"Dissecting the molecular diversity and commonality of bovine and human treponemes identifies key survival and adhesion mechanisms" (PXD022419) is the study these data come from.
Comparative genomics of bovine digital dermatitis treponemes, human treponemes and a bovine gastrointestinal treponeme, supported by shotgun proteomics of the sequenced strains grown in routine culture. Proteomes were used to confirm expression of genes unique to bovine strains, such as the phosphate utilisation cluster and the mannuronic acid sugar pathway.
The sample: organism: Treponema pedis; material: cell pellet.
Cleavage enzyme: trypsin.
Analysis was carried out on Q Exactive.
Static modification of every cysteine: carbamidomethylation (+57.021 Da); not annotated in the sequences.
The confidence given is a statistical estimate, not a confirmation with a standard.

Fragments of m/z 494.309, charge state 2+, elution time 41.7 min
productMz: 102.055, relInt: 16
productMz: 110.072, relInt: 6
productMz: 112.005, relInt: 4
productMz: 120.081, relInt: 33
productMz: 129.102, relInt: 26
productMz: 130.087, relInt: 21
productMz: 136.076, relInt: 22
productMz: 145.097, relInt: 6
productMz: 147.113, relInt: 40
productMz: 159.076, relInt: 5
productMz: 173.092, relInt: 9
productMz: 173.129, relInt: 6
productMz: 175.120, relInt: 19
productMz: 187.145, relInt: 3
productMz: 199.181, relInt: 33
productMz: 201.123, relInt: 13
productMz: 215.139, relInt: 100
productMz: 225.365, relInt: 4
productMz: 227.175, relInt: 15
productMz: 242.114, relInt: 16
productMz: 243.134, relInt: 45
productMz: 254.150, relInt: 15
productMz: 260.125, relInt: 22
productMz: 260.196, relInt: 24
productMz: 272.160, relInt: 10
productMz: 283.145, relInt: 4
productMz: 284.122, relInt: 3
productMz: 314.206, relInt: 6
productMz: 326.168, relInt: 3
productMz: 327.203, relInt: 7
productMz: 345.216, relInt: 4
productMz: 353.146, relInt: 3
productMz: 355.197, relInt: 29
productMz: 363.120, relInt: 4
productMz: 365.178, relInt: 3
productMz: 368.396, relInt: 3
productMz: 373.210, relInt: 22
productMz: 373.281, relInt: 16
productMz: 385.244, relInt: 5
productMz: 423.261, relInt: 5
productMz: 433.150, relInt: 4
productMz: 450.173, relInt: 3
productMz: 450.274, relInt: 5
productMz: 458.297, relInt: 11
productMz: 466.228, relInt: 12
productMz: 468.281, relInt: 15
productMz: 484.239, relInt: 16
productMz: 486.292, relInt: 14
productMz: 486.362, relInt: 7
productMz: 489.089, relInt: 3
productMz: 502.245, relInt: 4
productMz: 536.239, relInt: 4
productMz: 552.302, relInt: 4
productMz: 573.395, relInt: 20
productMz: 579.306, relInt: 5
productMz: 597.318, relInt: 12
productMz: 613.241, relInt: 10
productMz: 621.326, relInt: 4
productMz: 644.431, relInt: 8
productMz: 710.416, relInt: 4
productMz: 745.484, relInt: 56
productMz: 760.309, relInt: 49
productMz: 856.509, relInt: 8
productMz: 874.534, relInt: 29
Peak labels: 147.113 is y1+ +K, 260.196 is y2+ +I, 373.281 is y3+ +L, 486.362 is y4+ +L, 573.395 is y5+ +S, 644.431 is y6+ +A, 745.484 is y7+ +T, 874.534 is y8+ +E, 243.134 is b2+ +IE, 502.245 is b5+ +TAS, 129.102 is y1-H2O+, 130.087 is y1-NH3+, 314.206 is y6-NH3++, 856.509 is y8-H2O+, 326.168 is b3-H2O+, 484.239 is b5-H2O+, 597.318 is b6-H2O+, 710.416 is b7-H2O+, 215.139 is a2+, 145.097 is internal-TA-CO, 159.076 is internal-AS, 173.092 is internal-TA, 173.129 is internal-SL-CO, 199.181 is internal-LL-CO, 201.123 is internal-SL, 227.175 is internal-LL, 242.114 is internal-TAS-H2O, 254.150 is internal-ASL-H2O, 260.125 is internal-TAS, 272.160 is internal-ASL, 373.210 is internal-TASL, 385.244 is internal-ASLL, 102.055 is imm E
Best hit: IETASLLIK (99%)
PTMs: none; Intensity explained: 69%; Bonds covered: 8 of 8; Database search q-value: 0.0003; Protein: Ankyrin repeat-containing protein (TPE_0240, S6A2J8); Precursor neutral mass: 986.603 Da; Residues the ladder does not order: none